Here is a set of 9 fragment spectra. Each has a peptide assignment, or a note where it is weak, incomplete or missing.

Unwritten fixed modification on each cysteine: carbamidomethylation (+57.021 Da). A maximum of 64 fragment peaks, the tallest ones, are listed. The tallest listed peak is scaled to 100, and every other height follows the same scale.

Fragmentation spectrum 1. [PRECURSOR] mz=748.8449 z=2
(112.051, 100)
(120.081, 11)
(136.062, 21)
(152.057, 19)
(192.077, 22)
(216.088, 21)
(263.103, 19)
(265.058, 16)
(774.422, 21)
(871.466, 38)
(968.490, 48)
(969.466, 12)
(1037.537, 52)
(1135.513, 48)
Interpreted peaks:
774.422 y7
871.466 y8
1135.513 y10
263.103 b2
1037.537 y10-H3PO4
265.058 PS(+79.97) internal
120.081 imm F
Assignment: FDVPS(+79.97)PPPQFSAK
Confidence in the match: 90%
Also possible: nothing close
Intensity explained: 46%
Observed mass: 1495.675 Da
Order not fixed by the main ion series: F1-D2, P4-S5, P7-K13

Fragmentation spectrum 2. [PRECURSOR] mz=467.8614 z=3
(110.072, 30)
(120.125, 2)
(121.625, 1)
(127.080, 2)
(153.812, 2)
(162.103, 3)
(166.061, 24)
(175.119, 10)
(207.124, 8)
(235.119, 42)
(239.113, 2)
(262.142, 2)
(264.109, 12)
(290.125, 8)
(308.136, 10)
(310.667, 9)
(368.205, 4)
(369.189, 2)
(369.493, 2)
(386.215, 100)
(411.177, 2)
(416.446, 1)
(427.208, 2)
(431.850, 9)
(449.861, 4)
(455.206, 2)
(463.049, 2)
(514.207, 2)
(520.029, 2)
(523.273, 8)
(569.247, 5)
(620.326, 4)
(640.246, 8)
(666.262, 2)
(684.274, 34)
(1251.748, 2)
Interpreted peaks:
175.119 y1
386.215 y3
523.273 y4
262.142 y4 2+
620.326 y5
310.667 y5 2+
368.205 y3-H2O
369.189 y3-NH3
308.136 b3-H3PO4
455.206 b4-H3PO4
569.247 b5-H3PO4
684.274 b6-H3PO4
207.124 PH-CO internal
235.119 PH internal
239.113 TH internal
514.207 HFND internal
110.072 imm H
Assignment: S(+79.97)THFNDPHPNR
Confidence in the match: 60%
Also possible: ST(+79.97)HFNDPHPNR (40%)
Observed mass: 1400.562 Da

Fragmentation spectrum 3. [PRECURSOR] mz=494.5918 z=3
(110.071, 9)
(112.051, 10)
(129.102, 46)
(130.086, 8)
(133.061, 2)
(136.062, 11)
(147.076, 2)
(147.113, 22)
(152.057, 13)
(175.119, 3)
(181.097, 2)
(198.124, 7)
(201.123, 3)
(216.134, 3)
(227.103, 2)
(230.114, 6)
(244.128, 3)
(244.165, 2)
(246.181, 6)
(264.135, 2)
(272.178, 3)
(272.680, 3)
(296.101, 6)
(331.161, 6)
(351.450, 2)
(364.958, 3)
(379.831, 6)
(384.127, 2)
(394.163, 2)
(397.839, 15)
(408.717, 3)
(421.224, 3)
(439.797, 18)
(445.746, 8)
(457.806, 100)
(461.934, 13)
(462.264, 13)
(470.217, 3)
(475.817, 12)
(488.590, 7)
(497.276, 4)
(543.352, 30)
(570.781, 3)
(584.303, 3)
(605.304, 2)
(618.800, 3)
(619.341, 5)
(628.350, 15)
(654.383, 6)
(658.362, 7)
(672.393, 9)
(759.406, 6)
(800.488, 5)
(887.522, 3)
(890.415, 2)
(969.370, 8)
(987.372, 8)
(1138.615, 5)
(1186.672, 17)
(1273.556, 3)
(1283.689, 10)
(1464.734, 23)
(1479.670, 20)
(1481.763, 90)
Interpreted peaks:
147.113 y1
246.181 y2
543.352 y5
272.178 y5 2+
672.393 y6
800.488 y7
887.522 y8
1186.672 y11
296.101 b2
470.217 b8 2+
618.800 b11 2+
129.102 y1-H2O
130.086 y1-NH3
654.383 y6-H2O
628.350 y12-H3PO4 2+
198.124 b2-H3PO4
497.276 b5-H3PO4
584.303 b6-H3PO4
421.224 b8-H3PO4 2+
1138.615 b11-H3PO4
619.341 b12-H3PO4 2+
461.934 p-H3PO4 3+
488.590 p-H2O 3+
1481.763 p
462.264 p-H3PO4 3+ isotope
Assignment: KS(+79.97)PTTSKEPSLVK
Confidence in the match: 98%
Also possible: nothing close
Intensity explained: 49%
Observed mass: 1480.754 Da
Order not fixed by the main ion series: K1-S2, P3-T5, P9-L11

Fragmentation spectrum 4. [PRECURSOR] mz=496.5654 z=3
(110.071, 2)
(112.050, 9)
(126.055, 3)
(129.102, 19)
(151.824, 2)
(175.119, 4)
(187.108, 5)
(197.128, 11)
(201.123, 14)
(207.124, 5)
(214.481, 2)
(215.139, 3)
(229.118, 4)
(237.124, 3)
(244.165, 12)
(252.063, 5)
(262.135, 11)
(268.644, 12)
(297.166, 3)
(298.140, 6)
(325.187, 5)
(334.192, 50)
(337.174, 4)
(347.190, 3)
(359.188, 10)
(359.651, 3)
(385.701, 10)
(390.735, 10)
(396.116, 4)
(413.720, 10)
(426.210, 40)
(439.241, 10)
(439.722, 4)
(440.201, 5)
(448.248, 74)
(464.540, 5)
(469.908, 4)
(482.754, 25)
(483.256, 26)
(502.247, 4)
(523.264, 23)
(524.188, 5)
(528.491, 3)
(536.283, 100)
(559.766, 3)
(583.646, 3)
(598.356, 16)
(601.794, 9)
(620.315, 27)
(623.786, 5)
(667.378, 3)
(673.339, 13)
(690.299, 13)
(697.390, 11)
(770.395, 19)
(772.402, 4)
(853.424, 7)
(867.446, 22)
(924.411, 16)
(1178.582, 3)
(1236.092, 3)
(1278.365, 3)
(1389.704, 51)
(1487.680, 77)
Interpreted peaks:
175.119 y1
536.283 y4
268.644 y4 2+
673.339 y5
337.174 y5 2+
770.395 y6
385.701 y6 2+
867.446 y7
482.754 y8 2+
524.188 b4
359.651 b6 2+
426.210 b4-H3PO4
523.264 b5-H3PO4
262.135 b5-H3PO4 2+
620.315 b6-H3PO4
359.188 b7-H3PO4 2+
1487.680 p
110.071 imm H
483.256 y8 2+ isotope
Assignment: ARES(+79.97)PPPHPTYR
Confidence in the match: 99%
Also possible: nothing close
Intensity explained: 49%
Observed mass: 1486.674 Da
Order not fixed by the main ion series: A1-S4, P9-Y11

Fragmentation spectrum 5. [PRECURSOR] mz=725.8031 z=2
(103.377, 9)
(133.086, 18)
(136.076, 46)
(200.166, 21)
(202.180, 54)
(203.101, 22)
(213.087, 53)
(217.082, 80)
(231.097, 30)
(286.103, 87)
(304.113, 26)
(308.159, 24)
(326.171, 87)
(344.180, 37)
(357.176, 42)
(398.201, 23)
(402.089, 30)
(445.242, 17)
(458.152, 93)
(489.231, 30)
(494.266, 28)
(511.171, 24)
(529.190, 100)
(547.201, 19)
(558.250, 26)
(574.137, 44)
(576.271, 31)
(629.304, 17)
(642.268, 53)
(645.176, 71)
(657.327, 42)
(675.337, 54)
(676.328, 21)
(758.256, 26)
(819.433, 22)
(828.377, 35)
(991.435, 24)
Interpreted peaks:
402.089 y3
574.137 y5
645.176 y6
758.256 y7
231.097 b2
344.180 b3
217.082 y2-H3PO4
304.113 y3-H3PO4
547.201 y6-H3PO4
213.087 b2-H2O
326.171 b3-H2O
489.231 b4-H2O
675.337 b6-H2O
203.101 a2
357.176 IAGD internal
136.076 imm Y
Assignment: ETIYSVIAGDST(+79.97)D
Confidence in the match: 55%
Also possible: ETIYSVIAGDS(+79.97)TD (40%)
Observed mass: 1449.592 Da

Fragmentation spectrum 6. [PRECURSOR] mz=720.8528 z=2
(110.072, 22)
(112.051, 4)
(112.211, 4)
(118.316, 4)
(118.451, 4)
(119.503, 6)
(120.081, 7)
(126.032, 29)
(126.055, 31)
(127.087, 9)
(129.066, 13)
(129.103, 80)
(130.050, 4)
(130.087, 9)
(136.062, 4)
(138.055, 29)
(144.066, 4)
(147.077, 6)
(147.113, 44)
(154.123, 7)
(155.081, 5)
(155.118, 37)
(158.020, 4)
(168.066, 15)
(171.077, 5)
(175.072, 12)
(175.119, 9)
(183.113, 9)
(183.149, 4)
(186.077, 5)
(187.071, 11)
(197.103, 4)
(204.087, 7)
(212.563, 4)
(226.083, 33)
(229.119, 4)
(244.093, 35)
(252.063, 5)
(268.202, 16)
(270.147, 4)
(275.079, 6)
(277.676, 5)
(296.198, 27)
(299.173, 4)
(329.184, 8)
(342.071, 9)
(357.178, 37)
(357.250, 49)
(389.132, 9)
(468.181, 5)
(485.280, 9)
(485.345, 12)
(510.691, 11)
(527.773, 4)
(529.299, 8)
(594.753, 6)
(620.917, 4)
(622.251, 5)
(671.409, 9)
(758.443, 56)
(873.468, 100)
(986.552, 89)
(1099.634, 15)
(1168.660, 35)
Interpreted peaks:
147.113 y1
357.250 y3
485.345 y4
671.409 y6
758.443 y7
873.468 y8
986.552 y9
1099.634 y10
175.072 b2
342.071 b3
129.103 y1-H2O
130.087 y1-NH3
1168.660 y11-H3PO4
244.093 b3-H3PO4
357.178 b4-H3PO4
147.077 a2
187.071 GE internal
229.119 LD internal
389.132 DSGE internal
Assignment: SSS(+79.97)ILDSGEKPIK
Confidence in the match: 90%
Also possible: S(+79.97)SSILDSGEKPIK (5%)
Intensity explained: 58%
Observed mass: 1439.691 Da
Order not fixed by the main ion series: G8-E9, P11-I12

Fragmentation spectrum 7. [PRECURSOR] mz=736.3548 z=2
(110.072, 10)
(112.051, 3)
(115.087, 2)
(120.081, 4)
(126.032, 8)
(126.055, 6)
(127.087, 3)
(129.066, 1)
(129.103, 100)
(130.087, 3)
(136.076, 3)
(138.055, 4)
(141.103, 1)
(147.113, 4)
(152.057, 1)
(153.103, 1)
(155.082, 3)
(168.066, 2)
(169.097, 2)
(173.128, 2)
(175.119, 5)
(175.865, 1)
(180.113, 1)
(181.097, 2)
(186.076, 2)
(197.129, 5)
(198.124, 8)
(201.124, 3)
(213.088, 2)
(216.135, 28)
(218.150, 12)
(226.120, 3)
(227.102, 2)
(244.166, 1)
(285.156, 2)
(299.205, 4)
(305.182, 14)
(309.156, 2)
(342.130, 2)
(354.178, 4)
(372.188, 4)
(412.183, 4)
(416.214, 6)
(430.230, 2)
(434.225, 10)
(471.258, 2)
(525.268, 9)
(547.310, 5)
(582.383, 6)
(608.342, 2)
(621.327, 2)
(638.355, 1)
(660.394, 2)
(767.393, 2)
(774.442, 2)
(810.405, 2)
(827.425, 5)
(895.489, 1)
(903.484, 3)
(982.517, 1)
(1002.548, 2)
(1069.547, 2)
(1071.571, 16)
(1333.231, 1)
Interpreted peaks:
218.150 y2
305.182 y3
434.225 y4
547.310 y5
660.394 y6
774.442 y7
903.484 y8
1002.548 y9
201.124 y2-NH3
416.214 y4-H2O
1071.571 y10-H3PO4
285.156 b3-H2O
372.188 b4-H3PO4
471.258 b5-H3PO4
827.425 b8-H3PO4
1069.547 b10-H3PO4
Assignment: SSKS(+79.97)VENLLESKA
Confidence in the match: 70%
Also possible: S(+79.97)SKSVENLLESKA (15%); SS(+79.97)KSVENLLESKA (10%)
Observed mass: 1470.695 Da

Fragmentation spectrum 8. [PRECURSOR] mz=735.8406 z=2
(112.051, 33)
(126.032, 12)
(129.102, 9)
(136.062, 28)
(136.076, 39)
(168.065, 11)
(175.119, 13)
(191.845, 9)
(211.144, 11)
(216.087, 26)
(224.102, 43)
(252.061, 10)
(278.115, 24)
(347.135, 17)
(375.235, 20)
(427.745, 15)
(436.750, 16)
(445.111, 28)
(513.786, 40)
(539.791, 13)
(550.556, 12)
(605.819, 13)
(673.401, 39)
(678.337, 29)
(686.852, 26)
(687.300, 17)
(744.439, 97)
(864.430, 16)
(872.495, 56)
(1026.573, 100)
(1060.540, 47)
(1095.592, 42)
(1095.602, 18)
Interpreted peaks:
175.119 y1
375.235 y3
673.401 y6
744.439 y7
872.495 y8
436.750 y8 2+
1026.573 y10
513.786 y10 2+
278.115 b2
445.111 b3
427.745 y8-H2O 2+
1095.592 y11-H3PO4
347.135 b3-H3PO4
686.852 p-H3PO4 2+
136.076 imm Y
Assignment: YNS(+79.97)PGQAANLSLR
Confidence in the match: 99%
Also possible: nothing close
Intensity explained: 62%
Observed mass: 1469.667 Da
Order not fixed by the main ion series: Y1-N2, P4-G5, A8-L10, S11-L12

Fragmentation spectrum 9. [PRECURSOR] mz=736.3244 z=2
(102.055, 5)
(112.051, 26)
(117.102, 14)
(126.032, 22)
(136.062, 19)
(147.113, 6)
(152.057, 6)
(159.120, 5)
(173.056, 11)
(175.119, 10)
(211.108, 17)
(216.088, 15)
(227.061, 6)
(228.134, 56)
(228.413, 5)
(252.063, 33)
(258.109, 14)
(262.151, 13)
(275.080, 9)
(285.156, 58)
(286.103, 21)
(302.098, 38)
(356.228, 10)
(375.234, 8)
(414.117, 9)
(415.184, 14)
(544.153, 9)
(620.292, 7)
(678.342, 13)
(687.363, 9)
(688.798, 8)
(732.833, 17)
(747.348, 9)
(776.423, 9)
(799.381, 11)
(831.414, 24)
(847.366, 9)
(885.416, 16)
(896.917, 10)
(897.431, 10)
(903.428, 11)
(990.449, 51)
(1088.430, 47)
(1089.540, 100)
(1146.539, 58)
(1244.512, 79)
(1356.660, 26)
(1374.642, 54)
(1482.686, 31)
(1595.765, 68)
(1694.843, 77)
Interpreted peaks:
175.119 y1
262.151 y2
375.234 y3
1088.430 y9
1244.512 y11
228.134 b2
285.156 b3
990.449 y9-H3PO4
1146.539 y11-H3PO4
211.108 b2-NH3
102.055 imm E
Assignment: VQGVSS(+79.97)SQEDLSR
Confidence in the match: 45%
Also possible: VQGVSSS(+79.97)QEDLSR (45%); VQGVS(+79.97)SSQEDLSR (5%)
Observed mass: 1470.634 Da

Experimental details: In terms of species, the sample is from Exaiptasia diaphana. Digestion enzyme: trypsin. These are deconvoluted peaks, so an ion of higher charge, the precursor included, can appear at its 1+ m/z.